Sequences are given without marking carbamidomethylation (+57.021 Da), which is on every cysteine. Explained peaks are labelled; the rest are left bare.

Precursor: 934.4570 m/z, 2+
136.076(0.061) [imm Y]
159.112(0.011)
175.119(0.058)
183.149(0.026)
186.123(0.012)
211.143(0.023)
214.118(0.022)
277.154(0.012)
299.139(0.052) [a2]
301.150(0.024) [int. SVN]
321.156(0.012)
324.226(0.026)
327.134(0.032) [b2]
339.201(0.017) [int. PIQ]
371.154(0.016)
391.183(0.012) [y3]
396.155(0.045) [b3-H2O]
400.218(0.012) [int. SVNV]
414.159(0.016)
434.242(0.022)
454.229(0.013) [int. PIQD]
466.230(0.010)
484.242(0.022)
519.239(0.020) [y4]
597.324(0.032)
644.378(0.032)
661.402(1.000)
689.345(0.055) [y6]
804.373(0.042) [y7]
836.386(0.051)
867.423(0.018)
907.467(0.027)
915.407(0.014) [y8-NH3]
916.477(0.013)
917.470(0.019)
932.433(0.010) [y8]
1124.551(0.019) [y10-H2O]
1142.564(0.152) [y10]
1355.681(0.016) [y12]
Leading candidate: YYSVNVPIQDGIQDEK [confident, 99%]
Chemical formula: C83H126N20O29
Monoisotopic mass: 1866.9000 Da
Backbone bonds with an ion: 8 of 15
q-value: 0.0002
Measured neutral mass: 1866.899 Da

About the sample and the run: Cell lysate digested and fractionated offline (about 48 fractions); fractions analysed by LC-MS/MS on an Orbitrap Fusion Lumos, processed with MaxQuant. Enzyme used for proteolysis: trypsin. Instrument: Orbitrap Fusion Lumos.